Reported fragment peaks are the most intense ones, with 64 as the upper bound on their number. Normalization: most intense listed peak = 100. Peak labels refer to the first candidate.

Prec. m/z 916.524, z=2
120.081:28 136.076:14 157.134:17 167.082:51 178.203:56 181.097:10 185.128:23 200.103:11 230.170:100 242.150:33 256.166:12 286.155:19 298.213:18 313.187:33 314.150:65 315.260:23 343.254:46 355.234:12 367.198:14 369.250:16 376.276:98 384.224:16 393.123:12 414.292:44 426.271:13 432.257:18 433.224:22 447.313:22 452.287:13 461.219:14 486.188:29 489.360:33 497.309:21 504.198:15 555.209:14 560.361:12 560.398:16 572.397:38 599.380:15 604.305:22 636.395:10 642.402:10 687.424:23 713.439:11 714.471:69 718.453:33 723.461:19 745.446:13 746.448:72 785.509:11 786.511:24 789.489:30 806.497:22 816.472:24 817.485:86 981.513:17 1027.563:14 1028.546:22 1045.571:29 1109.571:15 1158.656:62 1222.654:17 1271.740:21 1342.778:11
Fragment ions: y1 (376.28); y2 (489.36); y3 (636.40); y6 (981.51); y7 (1109.57); y8 (1222.65); b2 (185.13); b3 (298.21); b4 (426.27); b5 (497.31); y3-CH4SO (572.40); y4-CH4SO (687.42); y5-CH4SO (816.47); y7-CH4SO (1045.57); y8-CH4SO (1158.66); y9-CH4SO (1271.74); y10-CH4SO (1342.78); a2 (157.13); tag ion (230.17)
Match: ALLQAILQTEDM[Oxidation]LK[TMT6plex] (99%)
Modifications: oxidation on M12 and a TMT 6/10/11-plex tag on K14; Formula: C78[13C]4H143N18[15N]O25S; Matched intensity: 34%; Bonds covered: 10 of 13; From protein: Desmoplakin (Dsp, E9Q557); Protein positions: 784-797

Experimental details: The sample derives from Mus musculus. Conditions of this sample: run type: fraction series; material: liver; genotype: Hlcs floxed; time: 24 h fasted; tmt mix: eGFP-injected control and iCre-injected Hlcs liver knockout; fraction: 5. The protease used was trypsin. Instrument: Orbitrap Fusion Lumos (fragmentation by HCD).